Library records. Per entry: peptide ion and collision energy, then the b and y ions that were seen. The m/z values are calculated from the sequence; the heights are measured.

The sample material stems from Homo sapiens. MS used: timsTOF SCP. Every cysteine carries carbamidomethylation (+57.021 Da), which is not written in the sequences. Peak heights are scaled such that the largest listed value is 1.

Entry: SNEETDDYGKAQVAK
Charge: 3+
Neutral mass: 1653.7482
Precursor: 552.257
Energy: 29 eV
Product m/z,norm. int.,Annotation
202.08,1.000,b2
317.22,0.583,y3
432.75,0.072,y8²⁺
490.26,0.763,y9²⁺
516.31,0.410,y5
547.78,0.950,y10²⁺
561.22,0.259,b5
598.30,0.676,y11²⁺
644.41,0.187,y6
662.82,0.410,y12²⁺
701.43,0.317,y7
727.34,0.403,y13²⁺
864.49,0.079,y8
979.52,0.072,y9
1094.55,0.252,y10
1195.60,0.403,y11

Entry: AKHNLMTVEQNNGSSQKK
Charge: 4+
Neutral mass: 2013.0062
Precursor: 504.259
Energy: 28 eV
Product m/z,norm. int.,Annotation
275.21,0.854,y2
282.67,0.472,b5²⁺
348.19,0.798,b6²⁺
374.70,0.966,y7²⁺
431.72,0.787,y8²⁺
448.24,1.000,b8²⁺
451.24,0.506,b4
490.30,0.629,y4
512.77,0.427,b9²⁺
560.27,0.933,y10²⁺
564.33,0.708,b5
576.80,0.809,b10²⁺
577.33,0.719,y5
634.35,0.494,y6
660.33,0.843,y12²⁺
695.37,0.449,b6
748.39,0.270,y7
796.41,0.247,b7
862.44,0.326,y8

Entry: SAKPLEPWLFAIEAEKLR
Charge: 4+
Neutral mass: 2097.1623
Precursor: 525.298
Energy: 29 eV
Product m/z,norm. int.,Annotation
287.17,0.316,b3
362.21,0.794,b7²⁺
384.22,0.191,b4
497.31,0.427,b5
538.81,1.000,y9²⁺
616.38,0.346,y5
626.35,0.610,b6
723.40,0.154,b7
745.42,0.162,y6
801.44,0.213,y13²⁺
909.48,0.147,b8
929.54,0.132,y8